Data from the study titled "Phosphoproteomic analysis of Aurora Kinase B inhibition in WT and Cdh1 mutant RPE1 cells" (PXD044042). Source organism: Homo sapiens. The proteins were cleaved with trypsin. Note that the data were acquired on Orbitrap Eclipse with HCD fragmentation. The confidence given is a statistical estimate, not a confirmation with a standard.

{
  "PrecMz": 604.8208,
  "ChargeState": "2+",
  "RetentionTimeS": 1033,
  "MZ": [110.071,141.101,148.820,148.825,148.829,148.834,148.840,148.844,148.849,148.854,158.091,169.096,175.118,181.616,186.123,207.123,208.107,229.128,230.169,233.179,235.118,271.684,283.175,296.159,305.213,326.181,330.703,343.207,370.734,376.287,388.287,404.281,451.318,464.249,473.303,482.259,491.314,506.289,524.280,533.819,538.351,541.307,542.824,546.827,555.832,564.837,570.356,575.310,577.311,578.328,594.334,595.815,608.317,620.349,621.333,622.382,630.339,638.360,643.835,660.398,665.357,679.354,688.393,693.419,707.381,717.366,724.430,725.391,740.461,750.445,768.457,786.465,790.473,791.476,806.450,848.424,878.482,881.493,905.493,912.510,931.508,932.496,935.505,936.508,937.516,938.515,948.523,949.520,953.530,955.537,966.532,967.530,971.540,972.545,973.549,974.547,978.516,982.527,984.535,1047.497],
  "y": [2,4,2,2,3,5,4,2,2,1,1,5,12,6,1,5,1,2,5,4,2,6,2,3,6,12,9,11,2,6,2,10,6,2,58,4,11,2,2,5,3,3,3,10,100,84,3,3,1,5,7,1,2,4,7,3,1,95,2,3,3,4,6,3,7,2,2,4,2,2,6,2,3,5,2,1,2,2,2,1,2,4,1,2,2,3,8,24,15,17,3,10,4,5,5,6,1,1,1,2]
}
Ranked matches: {"(tmtpro)-VS(ph)PPTPAR": "99%"}
Modified residues: a TMTpro tag on the N-terminus and phosphorylation on S2 | Molecular formula: C44[13C]7H87N12[15N]2O17P | Share of listed intensity explained: 48% | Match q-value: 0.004 | Species: Homo sapiens | Observed mass: 1207.627 Da | Residues whose order the peaks leave open: P4-T5, P6-A7
Peak identities:
555.83 → prec-H3PO4(2+)
638.36 → y6
473.30 → b2-H3PO4
326.18 → y3-NH3
175.12 → y1
343.21 → y3
404.28 → b1
707.38 → y7-H3PO4
621.33 → y6-NH3
768.46 → b5-H3PO4
305.21 → cleaved tag
376.29 → a1
169.10 → int PA
141.10 → int PA-CO
620.35 → y6-H2O
541.31 → y5
296.16 → int PPT
570.36 → b3-H3PO4
464.25 → int PPTPA
229.13 → y2-NH3
524.28 → y5-NH3
595.82 → prec-H2O(2+)
158.09 → y1-NH3
848.42 → b5-H2O